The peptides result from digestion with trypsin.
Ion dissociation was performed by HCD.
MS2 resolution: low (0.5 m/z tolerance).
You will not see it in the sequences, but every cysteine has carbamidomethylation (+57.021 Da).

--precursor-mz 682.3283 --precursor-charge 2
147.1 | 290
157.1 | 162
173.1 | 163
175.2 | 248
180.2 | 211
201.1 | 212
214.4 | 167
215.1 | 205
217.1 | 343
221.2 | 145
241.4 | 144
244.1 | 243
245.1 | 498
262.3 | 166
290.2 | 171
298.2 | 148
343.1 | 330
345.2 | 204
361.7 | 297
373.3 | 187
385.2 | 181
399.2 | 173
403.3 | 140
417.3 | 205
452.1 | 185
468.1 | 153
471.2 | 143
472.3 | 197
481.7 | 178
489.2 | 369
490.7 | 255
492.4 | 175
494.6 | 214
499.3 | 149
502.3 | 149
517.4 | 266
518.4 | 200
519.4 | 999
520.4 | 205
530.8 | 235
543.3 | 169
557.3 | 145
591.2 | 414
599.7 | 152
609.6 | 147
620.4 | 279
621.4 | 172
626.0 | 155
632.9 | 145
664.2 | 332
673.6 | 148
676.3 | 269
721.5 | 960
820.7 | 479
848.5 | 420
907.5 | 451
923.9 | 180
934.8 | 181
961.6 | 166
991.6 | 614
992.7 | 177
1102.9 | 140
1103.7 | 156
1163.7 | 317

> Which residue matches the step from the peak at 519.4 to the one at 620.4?
The match is threonine (T): gap 101.0, residue mass 101.0.

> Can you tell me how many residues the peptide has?
13 residues long.

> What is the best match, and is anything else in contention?
DEQGNVTTPAGFK
Estimated confidence: confident

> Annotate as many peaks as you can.
| m/z | ion |
|---|---|
| 147.1 | y1 |
| 217.1 | a2 |
| 245.1 | b2 |
| 345.2 | a3 |
| 373.3 | b3 |
| 468.1 | y9^2+ |
| 502.3 | y5-17 |
| 519.4 | y5 |
| 520.4 | y5 isotope |
| 620.4 | y6 |
| 673.6 | p-18^2+ |
| 721.5 | y7 |
| 820.7 | y8 |
| 934.8 | y9 |
| 991.6 | y10 |
| 992.7 | y10 isotope |